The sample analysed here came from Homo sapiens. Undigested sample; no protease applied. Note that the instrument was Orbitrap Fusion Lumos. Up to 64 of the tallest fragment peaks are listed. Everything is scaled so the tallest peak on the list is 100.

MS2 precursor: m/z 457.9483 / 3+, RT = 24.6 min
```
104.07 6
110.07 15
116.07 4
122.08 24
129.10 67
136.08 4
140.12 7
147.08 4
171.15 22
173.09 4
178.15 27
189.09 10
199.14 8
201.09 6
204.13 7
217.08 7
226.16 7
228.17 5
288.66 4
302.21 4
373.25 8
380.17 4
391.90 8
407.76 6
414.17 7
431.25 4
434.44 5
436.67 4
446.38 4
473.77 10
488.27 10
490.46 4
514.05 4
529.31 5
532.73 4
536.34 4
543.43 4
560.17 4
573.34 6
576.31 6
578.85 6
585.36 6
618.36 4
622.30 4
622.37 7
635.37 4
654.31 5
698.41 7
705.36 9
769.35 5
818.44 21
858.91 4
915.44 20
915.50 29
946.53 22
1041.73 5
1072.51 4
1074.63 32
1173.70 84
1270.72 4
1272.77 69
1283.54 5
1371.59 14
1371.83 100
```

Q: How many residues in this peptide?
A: The peptide has 12 residues.

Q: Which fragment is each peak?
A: 1371.83 is p+ | 1173.70 is y10+ | 1272.77 is y11+ | 129.10 is y1-H2O+ | 1074.63 is y9+ | 171.15 is a2+ | 946.53 is y8+ | 818.44 is y7+ | 473.77 is y8++ | 705.36 is y6+ | 199.14 is b2+ | 391.90 is y10+++ | 204.13 is y2+ | 576.31 is y5+ | 529.31 is y9-NH3++ | 288.66 is y5++

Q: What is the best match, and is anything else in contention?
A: VVVKKIETRDGK
How sure: 0.99